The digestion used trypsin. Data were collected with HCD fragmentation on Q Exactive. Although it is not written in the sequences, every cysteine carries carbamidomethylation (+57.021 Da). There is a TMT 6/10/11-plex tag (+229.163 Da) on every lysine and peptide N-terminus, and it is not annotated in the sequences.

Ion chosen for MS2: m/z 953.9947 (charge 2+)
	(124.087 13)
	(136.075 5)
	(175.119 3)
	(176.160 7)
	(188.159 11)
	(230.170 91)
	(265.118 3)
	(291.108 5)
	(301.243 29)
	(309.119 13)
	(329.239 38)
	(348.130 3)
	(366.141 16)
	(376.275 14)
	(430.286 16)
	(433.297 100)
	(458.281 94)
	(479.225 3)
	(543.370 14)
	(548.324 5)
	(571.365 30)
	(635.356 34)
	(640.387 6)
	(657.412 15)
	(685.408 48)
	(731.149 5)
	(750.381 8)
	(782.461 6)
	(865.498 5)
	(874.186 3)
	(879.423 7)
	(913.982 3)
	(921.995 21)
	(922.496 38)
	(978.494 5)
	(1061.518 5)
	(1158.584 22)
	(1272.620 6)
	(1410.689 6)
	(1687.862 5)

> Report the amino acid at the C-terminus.
K (lysine).

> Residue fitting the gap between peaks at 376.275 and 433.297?
The gap comes to 57.022. The residue that fits is glycine (G), residue mass 57.021.

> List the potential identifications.
VEINPM[Oxidation]VEDSDGK (0.99)

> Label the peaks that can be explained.
tag ion at 230.170 | a1 at 301.243 | b1 at 329.239 | y1 at 376.275 | a2 at 430.286 | y2 at 433.297 | b2 at 458.281 | a3 at 543.370 | y3 at 548.324 | b3 at 571.365 | y4 at 635.356 | a4 at 657.412 | b4 at 685.408 | y5 at 750.381 | b5 at 782.461 | b6-CH4SO at 865.498 | y6 at 879.423 | parent-CH4SO^2 at 921.995 | parent-CH4SO^2 M+1 at 922.496 | y7 at 978.494 | y9-CH4SO at 1158.584 | y10-CH4SO at 1272.620 | b11-CH4SO at 1410.689

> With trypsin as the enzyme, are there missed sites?
No.

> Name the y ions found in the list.
y1, y2, y3, y4, y5, y6 and y7.

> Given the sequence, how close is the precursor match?
Error -0.6 ppm vs. calculated m/z 953.9952.

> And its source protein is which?
Succinate--CoA ligase [ADP-forming] subunit beta, mitochondrial (Sucla2, Q9Z2I9), residues 255 to 267.